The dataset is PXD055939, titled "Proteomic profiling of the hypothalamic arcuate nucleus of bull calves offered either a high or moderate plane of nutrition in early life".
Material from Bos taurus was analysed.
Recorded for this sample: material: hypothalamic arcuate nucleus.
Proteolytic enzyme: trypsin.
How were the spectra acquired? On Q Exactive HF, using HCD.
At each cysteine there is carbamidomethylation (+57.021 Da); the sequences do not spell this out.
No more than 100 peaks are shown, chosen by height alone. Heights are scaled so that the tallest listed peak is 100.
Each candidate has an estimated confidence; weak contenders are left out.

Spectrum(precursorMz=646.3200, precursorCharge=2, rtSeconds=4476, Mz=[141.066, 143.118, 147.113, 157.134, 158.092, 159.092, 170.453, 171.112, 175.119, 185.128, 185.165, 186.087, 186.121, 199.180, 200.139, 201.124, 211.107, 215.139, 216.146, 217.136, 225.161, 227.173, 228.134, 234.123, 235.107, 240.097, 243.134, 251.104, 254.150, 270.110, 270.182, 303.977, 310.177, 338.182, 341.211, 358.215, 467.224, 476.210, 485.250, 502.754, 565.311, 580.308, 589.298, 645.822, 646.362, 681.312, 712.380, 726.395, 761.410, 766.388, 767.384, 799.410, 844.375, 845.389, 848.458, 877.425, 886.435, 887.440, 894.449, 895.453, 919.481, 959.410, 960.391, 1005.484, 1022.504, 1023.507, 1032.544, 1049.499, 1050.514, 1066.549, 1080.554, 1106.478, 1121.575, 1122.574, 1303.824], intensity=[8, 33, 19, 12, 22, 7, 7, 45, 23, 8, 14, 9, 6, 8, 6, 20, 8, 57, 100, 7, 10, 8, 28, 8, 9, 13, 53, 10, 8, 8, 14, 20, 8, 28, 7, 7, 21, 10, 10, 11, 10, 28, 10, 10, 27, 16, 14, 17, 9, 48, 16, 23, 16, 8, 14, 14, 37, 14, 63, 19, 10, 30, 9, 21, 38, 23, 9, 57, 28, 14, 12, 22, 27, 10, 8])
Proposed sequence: LEYSSFNIRY
Confidence: secure, 99%
Also possible: none in contention
Calculated monoisotopic mass: 1290.6245 Da; Precursor error: +0.8 ppm; Bonds covered: 6 of 9; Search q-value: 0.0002; Organism: Bos taurus; Neutral mass: 1290.625 Da
Identified fragments:
- 215.139: a2
- 243.134: b2
- 338.182: y2
- 565.311: y4
- 712.380: y5
- 799.410: y6
- 886.435: y7
- 887.440: y7 iso1
- 1049.499: y8
Probably co-isolated: AVVQQWLEYR, charge 2, m/z 646.34; its peaks: b2 171.112, y1 175.119, b3 270.182, y3 467.224, y4 580.308, y5 766.388, y6 894.449, y7 1022.504, y8 1121.575